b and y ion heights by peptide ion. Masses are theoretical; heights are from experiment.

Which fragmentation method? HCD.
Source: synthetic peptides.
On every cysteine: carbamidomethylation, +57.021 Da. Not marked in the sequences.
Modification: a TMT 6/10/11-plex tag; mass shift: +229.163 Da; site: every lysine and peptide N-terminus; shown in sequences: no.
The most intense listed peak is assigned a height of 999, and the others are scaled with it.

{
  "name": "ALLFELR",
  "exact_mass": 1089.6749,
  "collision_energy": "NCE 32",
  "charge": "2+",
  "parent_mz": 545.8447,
  "data": {"288.2030": [999, "y2+"],"803.4865": [989, "b5+"],"175.1190": [320, "y1+"],"674.4438": [270, "b4+"],"527.3754": [260, "b3+"],"414.2914": [140, "b2+"],"916.5705": [140, "b6+"],"301.2073": [110, "b1+"],"790.4822": [100, "y6+"],"677.3981": [60, "y5+"],"564.3140": [40, "y4+"],"417.2456": [10, "y3+"]}
}

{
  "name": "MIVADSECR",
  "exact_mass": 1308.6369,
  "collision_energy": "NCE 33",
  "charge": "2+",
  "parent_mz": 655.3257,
  "data": {"551.2242": [999, "y4+"],"759.4272": [839, "b5+"],"335.1496": [619, "y2+"],"361.2107": [430, "b1+"],"474.2948": [350, "b2+"],"975.5018": [340, "b7+"],"949.4407": [330, "y8+"],"573.3632": [310, "b3+"],"836.3567": [270, "y7+"],"175.1190": [180, "y1+"],"644.4003": [170, "b4+"],"737.2883": [160, "y6+"],"846.4592": [140, "b6+"],"1135.5325": [90, "b8+"],"666.2512": [70, "y5+"],"464.1922": [10, "y3+"]}
}

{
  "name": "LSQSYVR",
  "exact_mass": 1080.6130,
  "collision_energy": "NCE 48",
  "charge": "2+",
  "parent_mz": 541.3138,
  "data": {"175.1190": [999, "y1+"],"558.3448": [350, "b3+"],"343.2543": [330, "b1+"],"645.3769": [320, "b4+"],"430.2863": [260, "b2+"],"274.1874": [90, "y2+"],"739.3734": [80, "y6+"],"437.2507": [50, "y3+"],"524.2827": [50, "y4+"],"808.4402": [40, "b5+"],"652.3413": [30, "y5+"]}
}

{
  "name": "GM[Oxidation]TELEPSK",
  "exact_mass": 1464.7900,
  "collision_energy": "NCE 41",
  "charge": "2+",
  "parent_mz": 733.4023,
  "data": {"560.3605": [999, "y3+"],"376.2757": [260, "y1+"],"931.5298": [200, "y6+"],"287.1917": [150, "b1+"],"689.4031": [130, "y4+"],"463.3078": [90, "y2+"],"802.4872": [90, "y5+"],"1032.5775": [70, "y7+"],"664.3173": [50, "b4+"],"777.4014": [30, "b5+"],"434.2271": [20, "b2+"],"906.4440": [20, "b6+"]}
}

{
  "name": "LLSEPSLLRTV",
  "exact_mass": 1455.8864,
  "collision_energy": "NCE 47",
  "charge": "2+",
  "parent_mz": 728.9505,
  "data": {"343.2543": [999, "b1+"],"672.4130": [939, "b4+"],"456.3383": [529, "b2+"],"785.4880": [519, "y7+"],"543.3704": [440, "b3+"],"856.4977": [350, "b6+"],"769.4657": [190, "b5+"],"375.2350": [130, "y3+"],"219.1339": [100, "y2+"],"1001.5626": [90, "y9+"],"1114.6466": [90, "y10+"],"488.3191": [80, "y4+"],"969.5818": [80, "b7+"],"601.4032": [60, "y5+"],"914.5306": [40, "y8+"]}
}

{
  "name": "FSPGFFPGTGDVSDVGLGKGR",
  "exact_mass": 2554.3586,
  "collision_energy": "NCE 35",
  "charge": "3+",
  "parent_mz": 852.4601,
  "data": {"458.3005": [999, "y7++"],"765.4133": [699, "b5+"],"912.4817": [659, "b6+"],"464.2707": [599, "b2+"],"822.4493": [470, "y15++"],"377.2386": [450, "b1+"],"608.8642": [440, "y10++"],"915.5937": [330, "y7+"],"618.3448": [320, "b4+"],"1643.8914": [300, "y15+"],"816.5253": [230, "y6+"],"1117.6527": [220, "y9+"],"1046.5549": [150, "y19++"],"1216.7211": [150, "y10+"],"1339.6520": [120, "b11+"],"408.7663": [100, "y6++"],"1388.7695": [100, "y12+"],"175.1190": [90, "y1+"],"646.4198": [90, "y4+"],"759.5038": [90, "y5+"],"895.9836": [90, "y16++"],"1030.6206": [90, "y8+"],"1546.8386": [90, "y14+"],"1090.0709": [70, "y20++"],"1640.7794": [70, "b14+"],"559.3300": [60, "y9++"],"1191.1307": [60, "b20++"],"232.1404": [50, "y2+"],"323.7135": [50, "y4++"],"515.8140": [50, "y8++"],"1066.5559": [50, "b8+"],"380.2556": [40, "y5++"],"694.8884": [40, "y12++"],"745.4122": [40, "y13++"],"773.9230": [40, "y14++"],"998.0285": [40, "y18++"],"1331.7480": [40, "y11+"],"969.5178": [30, "y17++"],"1167.6036": [30, "b9+"],"295.2028": [20, "y3++"],"589.3983": [20, "y3+"],"666.3777": [20, "y11++"],"561.3234": [10, "b3+"]}
}